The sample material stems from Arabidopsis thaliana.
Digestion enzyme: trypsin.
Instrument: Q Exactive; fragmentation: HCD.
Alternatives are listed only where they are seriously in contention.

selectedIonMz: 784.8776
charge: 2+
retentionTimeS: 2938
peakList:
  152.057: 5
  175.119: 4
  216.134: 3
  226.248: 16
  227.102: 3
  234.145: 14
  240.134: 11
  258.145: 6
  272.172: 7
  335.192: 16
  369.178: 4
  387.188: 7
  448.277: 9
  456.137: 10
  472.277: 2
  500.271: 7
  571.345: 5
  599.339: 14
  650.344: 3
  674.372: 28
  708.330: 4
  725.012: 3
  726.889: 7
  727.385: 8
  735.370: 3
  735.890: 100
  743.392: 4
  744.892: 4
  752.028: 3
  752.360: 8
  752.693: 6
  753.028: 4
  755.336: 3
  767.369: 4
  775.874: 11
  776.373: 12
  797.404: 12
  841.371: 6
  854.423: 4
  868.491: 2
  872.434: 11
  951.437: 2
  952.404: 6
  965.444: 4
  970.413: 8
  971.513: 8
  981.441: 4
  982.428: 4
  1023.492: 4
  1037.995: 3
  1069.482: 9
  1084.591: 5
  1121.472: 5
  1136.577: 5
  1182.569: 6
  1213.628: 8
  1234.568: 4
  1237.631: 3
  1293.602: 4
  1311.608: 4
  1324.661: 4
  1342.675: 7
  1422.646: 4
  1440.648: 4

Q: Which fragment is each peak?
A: 234.145 -> y2+ +SK, 335.192 -> y3+ +T, 448.277 -> y4+ +L, 674.372 -> y6+ +PE, 841.371 -> y7+ +S(ph), 970.413 -> y8+ +E, 1069.482 -> y9+ +V, 1182.569 -> y10+ +L, 1311.608 -> y11+ +E, 1440.648 -> y12+ +E, 258.145 -> b2+ +KE, 387.188 -> b3+ +E, 500.271 -> b4+ +L, 599.339 -> b5+ +V, 1121.472 -> b9+, 1234.568 -> b10+ +L, 1422.646 -> b12+ +TS, 216.134 -> y2-H2O+, 743.392 -> y7-H3PO4+, 872.434 -> y8-H3PO4+, 952.404 -> y8-H2O+, 971.513 -> y9-H3PO4+, 1084.591 -> y10-H3PO4+, 1213.628 -> y11-H3PO4+, 1293.602 -> y11-H2O+, 1342.675 -> y12-H3PO4+, 240.134 -> b2-H2O+, 369.178 -> b3-H2O+, 797.404 -> b7-H3PO4+, 1023.492 -> b9-H3PO4+, 1136.577 -> b10-H3PO4+, 1237.631 -> b11-H3PO4+, 1324.661 -> b12-H3PO4+, 472.277 -> a4+, 571.345 -> a5+, 735.890 -> prec-H3PO4++, 775.874 -> prec-H2O++, 227.102 -> int PE, 776.373 -> prec-H2O++ iso1

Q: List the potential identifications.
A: KEELVES(ph)PELTSK
Est. probability: 99%

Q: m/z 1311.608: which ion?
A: m/z: 1311.608 | Ion: y11+ | Description: the last 11 residues (ELVESPELTSK), charge 1+

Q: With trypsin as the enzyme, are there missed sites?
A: After K1; 1 in total.